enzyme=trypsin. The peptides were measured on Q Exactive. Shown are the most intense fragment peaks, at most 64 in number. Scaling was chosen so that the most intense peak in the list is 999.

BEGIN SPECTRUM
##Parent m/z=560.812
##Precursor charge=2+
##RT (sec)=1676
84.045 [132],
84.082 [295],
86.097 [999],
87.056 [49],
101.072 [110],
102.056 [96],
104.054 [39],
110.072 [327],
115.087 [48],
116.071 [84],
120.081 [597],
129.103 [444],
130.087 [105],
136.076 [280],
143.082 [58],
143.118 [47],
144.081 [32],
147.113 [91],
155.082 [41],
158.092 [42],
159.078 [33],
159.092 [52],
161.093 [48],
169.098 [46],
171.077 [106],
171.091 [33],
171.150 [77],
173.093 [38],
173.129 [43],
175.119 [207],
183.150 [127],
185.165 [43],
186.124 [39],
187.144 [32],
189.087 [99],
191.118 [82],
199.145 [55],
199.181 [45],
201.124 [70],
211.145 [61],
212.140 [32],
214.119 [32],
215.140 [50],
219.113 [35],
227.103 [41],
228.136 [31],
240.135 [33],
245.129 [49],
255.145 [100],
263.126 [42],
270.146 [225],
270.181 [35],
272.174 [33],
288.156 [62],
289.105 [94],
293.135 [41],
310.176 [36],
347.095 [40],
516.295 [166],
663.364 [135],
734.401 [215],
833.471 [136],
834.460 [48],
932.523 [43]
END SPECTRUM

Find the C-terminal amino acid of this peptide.
Arginine [R].

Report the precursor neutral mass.
By the relation M = (m/z − 1.00728) × 2, M is 1119.609 Da.

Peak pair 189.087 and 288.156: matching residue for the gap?
The gap is 99.069, which matches valine (V), residue mass 99.068.

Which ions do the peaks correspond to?
y1 = 175.119; y2 = 272.174; y4 = 516.295; y5 = 663.364; y6 = 734.401; y7 = 833.471; b2 = 189.087; b3 = 288.156; y1-NH3 = 158.092; y2-NH3 = 255.145; b2-H2O = 171.077; b3-H2O = 270.146; a2 = 161.093; internal VVA = 270.181; immonium F = 120.081

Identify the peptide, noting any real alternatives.
STVVAFPFPR
ID confidence: 0.99

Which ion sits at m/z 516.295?
The identity of the m/z 516.295 peak is y4: the last 4 residues (PFPR), charge 1+.